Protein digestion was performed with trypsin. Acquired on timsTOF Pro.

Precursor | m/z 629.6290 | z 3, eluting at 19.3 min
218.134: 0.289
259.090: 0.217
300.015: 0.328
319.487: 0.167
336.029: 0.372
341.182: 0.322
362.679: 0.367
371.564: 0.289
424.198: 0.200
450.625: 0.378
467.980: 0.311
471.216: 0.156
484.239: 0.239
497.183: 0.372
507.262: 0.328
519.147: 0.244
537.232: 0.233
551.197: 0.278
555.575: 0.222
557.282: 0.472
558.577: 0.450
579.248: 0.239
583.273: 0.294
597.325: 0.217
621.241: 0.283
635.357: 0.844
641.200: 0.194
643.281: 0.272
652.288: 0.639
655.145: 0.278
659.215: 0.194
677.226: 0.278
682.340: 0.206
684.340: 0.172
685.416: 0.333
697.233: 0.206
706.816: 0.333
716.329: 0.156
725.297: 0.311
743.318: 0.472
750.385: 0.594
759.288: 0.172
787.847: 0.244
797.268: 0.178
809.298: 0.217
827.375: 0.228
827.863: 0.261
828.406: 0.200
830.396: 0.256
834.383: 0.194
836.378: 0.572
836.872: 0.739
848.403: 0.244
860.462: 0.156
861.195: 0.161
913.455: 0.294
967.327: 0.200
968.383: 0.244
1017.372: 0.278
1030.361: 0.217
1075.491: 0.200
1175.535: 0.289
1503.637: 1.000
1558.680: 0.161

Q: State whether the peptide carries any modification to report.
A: Yes, it is modified: carbamidomethylation on C9.

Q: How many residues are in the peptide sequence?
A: 16 amino acid residues.

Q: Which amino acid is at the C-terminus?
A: That is arginine (R).

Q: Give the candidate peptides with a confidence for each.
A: SKPAAEETC(cam)YDKFNAR (high)

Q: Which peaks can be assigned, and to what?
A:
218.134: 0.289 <n/a>
259.090: 0.217 <n/a>
300.015: 0.328 <n/a>
319.487: 0.167 <n/a>
336.029: 0.372 <n/a>
341.182: 0.322 <n/a>
362.679: 0.367 <n/a>
371.564: 0.289 <n/a>
424.198: 0.200 <n/a>
450.625: 0.378 <n/a>
467.980: 0.311 <n/a>
471.216: 0.156 <n/a>
484.239: 0.239 <n/a>
497.183: 0.372 <n/a>
507.262: 0.328 <y4>
519.147: 0.244 <n/a>
537.232: 0.233 <n/a>
551.197: 0.278 <n/a>
555.575: 0.222 <n/a>
557.282: 0.472 <n/a>
558.577: 0.450 <n/a>
579.248: 0.239 <y9-NH3²⁺>
583.273: 0.294 <n/a>
597.325: 0.217 <n/a>
621.241: 0.283 <n/a>
635.357: 0.844 <y5>
641.200: 0.194 <n/a>
643.281: 0.272 <y10-H2O²⁺>
652.288: 0.639 <y10²⁺>
655.145: 0.278 <n/a>
659.215: 0.194 <n/a>
677.226: 0.278 <n/a>
682.340: 0.206 <n/a>
684.340: 0.172 <n/a>
685.416: 0.333 <n/a>
697.233: 0.206 <n/a>
706.816: 0.333 <n/a>
716.329: 0.156 <n/a>
725.297: 0.311 <n/a>
743.318: 0.472 <y12-H2O²⁺>
750.385: 0.594 <y6>
759.288: 0.172 <n/a>
787.847: 0.244 <y13²⁺>
797.268: 0.178 <n/a>
809.298: 0.217 <n/a>
827.375: 0.228 <y14-H2O²⁺>
827.863: 0.261 <y14-NH3²⁺>
828.406: 0.200 <n/a>
830.396: 0.256 <n/a>
834.383: 0.194 <n/a>
836.378: 0.572 <y14²⁺>
836.872: 0.739 <y14²⁺ M+1>
848.403: 0.244 <n/a>
860.462: 0.156 <n/a>
861.195: 0.161 <n/a>
913.455: 0.294 <y7>
967.327: 0.200 <n/a>
968.383: 0.244 <n/a>
1017.372: 0.278 <n/a>
1030.361: 0.217 <n/a>
1075.491: 0.200 <n/a>
1175.535: 0.289 <n/a>
1503.637: 1.000 <y12>
1558.680: 0.161 <n/a>

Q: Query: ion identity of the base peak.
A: Peak at m/z 1503.637, assigned y12: the last 12 residues (AEETCYDKFNAR), charge 1+.

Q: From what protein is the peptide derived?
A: Fibronectin (A0A8C1RJK7, Cyprinus carpio), residues 92 to 107; the same sequence is also encoded elsewhere (other genes: 22).

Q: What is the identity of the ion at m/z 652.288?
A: The ion y10²⁺ gives the peak at m/z 652.288; it corresponds to the last 10 residues (ETCYDKFNAR), charge 2+.

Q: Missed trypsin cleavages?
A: 1, namely after K12.